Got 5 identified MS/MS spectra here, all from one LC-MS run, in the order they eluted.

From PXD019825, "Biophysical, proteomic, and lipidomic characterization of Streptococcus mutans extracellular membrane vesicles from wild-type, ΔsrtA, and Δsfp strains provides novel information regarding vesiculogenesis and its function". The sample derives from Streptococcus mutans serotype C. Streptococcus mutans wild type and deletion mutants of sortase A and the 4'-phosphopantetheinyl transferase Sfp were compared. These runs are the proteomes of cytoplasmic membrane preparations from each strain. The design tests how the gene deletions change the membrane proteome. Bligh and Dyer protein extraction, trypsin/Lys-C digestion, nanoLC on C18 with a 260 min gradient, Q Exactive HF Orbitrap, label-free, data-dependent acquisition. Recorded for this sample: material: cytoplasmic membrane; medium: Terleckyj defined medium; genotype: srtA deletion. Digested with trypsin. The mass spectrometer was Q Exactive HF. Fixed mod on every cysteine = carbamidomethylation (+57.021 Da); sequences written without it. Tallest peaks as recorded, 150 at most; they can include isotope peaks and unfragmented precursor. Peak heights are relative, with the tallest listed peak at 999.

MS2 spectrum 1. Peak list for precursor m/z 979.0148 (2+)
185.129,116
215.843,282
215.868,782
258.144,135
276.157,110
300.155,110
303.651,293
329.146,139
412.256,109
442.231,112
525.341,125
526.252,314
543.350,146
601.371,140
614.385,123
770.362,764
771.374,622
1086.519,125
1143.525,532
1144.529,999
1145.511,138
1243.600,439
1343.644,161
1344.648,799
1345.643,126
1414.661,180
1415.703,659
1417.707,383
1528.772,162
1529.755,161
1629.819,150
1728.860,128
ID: KTVTLATVGTTNPFSYEK
How sure: 90%
Alternatives: n/a
Theoretical neutral mass: 1956.0204 Da
Annotation: 258.144 (y(2)-18), 276.157 (y(2)), 412.256 (b(4)-18), 525.341 (b(5)-18), 526.252 (y(4)), 543.350 (b(5)), 614.385 (b(6)), 770.362 (y(6)), 1086.519 (y(9)), 1143.525 (y(10)), 1343.644 (y(12)), 1414.661 (y(13))

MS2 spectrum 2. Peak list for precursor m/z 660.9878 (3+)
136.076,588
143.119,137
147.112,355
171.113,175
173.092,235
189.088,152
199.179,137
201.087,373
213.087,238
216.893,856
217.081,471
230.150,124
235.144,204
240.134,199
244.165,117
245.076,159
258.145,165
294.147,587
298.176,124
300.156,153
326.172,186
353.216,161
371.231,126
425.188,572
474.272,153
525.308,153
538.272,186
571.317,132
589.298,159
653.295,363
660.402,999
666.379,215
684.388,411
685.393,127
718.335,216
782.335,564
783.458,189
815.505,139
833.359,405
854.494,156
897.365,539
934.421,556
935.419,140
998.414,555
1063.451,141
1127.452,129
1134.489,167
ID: EKLIEAVAETDEDLMM[+15.9949]K
How sure: 95%
Alternatives: n/a
Theoretical neutral mass: 1979.9431 Da
Annotation: 143.119 (AV-28 internal), 147.112 (y(1)), 171.113 (AV internal), 173.092 (EA-28 internal), 189.088 (TD-28 internal), 201.087 (EA internal), 217.081 (TD internal), 230.150 (a(2)), 240.134 (b(2)-18), 245.076 (DE internal), 258.145 (b(2)), 294.147 (y(2)), 298.176 (b(5)-18^2), 300.156 (EAV internal), 353.216 (b(3)-18), 371.231 (b(3)), 425.188 (y(3)), 474.272 (y(4)-64), 538.272 (y(4)), 589.298 (y(5)-64), 653.295 (y(5)), 666.379 (b(6)-18), 684.388 (b(6)), 685.393 (b(6)+i), 782.335 (y(6)), 783.458 (b(7)), 854.494 (b(8)), 897.365 (y(7)), 934.421 (y(8)-64), 935.419 (y(8)-64+i), 998.414 (y(8)), 1063.451 (y(9)-64), 1127.452 (y(9)), 1134.489 (y(10)-64)

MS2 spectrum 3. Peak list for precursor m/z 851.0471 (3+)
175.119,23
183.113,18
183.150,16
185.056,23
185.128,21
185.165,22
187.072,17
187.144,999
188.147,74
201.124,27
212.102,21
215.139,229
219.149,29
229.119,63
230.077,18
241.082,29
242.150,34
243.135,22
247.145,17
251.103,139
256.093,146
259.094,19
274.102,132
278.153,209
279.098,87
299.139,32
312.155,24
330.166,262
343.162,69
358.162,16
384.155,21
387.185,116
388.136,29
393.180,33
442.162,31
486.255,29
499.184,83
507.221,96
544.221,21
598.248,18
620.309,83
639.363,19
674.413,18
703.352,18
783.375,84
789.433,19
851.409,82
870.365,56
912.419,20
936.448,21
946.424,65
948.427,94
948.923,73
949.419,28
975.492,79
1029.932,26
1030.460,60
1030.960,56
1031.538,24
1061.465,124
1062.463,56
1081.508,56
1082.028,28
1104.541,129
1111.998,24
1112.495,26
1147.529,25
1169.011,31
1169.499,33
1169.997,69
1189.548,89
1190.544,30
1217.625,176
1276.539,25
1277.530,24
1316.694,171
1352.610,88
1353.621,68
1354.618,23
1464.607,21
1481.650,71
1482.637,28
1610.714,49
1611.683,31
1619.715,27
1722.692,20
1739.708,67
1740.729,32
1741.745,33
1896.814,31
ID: TLDYYGVEEEYKDYYLNDMK
How sure: 99%
Alternatives: n/a
Theoretical neutral mass: 2550.1148 Da
Annotation: 187.144 (a(2)), 188.147 (a(2)+i), 201.124 (LD-28 internal), 215.139 (b(2)), 229.119 (LD internal), 230.077 (ND internal), 241.082 (EE-18 internal), 251.103 (DY-28 internal), 259.094 (EE internal), 278.153 (y(2)), 279.098 (DY internal), 312.155 (b(3)-18), 330.166 (b(3)), 343.162 (LND internal), 358.162 (VEE internal), 384.155 (YYG internal), 388.136 (EEE internal), 393.180 (y(3)), 442.162 (DYY internal), 499.184 (DYYG internal), 507.221 (y(4)), 620.309 (y(5)), 783.375 (y(6)), 870.365 (y(13)^2), 946.424 (y(7)), 948.427 (y(15)^2), 948.923 (y(15)^2+i), 949.419 (y(15)^2+2i), 1061.465 (y(8)), 1062.463 (y(8)+i), 1169.011 (y(18)^2), 1189.548 (y(9)), 1190.544 (y(9)+i), 1352.610 (y(10)), 1353.621 (y(10)+i), 1354.618 (y(10)+2i), 1464.607 (y(11)-17), 1481.650 (y(11)), 1610.714 (y(12)), 1722.692 (y(13)-17)

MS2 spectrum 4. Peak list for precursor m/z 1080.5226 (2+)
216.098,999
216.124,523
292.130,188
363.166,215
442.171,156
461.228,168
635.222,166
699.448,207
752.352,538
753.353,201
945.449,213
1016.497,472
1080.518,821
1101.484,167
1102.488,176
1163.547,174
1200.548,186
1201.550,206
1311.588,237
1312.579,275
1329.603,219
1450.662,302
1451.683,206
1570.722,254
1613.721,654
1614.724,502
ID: YQAAIYTWFATANHAFER
How sure: 90%
Alternatives: n/a
Theoretical neutral mass: 2159.0225 Da
Annotation: 292.130 (b(2)), 363.166 (b(3)), 945.449 (y(8)), 1016.497 (y(9)), 1080.518 (p^2), 1163.547 (y(10)), 1450.662 (y(12)), 1613.721 (y(13)), 1614.724 (y(13)+i)

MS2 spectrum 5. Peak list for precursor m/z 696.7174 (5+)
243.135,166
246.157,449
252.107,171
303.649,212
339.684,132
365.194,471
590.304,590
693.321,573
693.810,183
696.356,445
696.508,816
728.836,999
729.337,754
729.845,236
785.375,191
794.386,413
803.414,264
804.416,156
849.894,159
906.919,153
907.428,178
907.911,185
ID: HNLPQVNVMNDDGTMNELAGEFAGMDRFEAR picked at isotope +1
How sure: 90%
Alternatives: n/a
Theoretical neutral mass: 3477.5500 Da
Annotation: 243.135 (EL internal), 246.157 (y(2)), 252.107 (b(2)), 339.684 (y(5)^2), 365.194 (b(3)), 590.304 (b(5)), 693.321 (y(12)^2), 728.836 (y(13)^2), 729.337 (y(13)^2+i), 729.845 (y(13)^2+2i), 785.375 (y(14)^2), 803.414 (b(7)), 804.416 (b(7)+i), 849.894 (y(15)^2), 906.919 (y(16)^2), 907.428 (y(16)^2+i)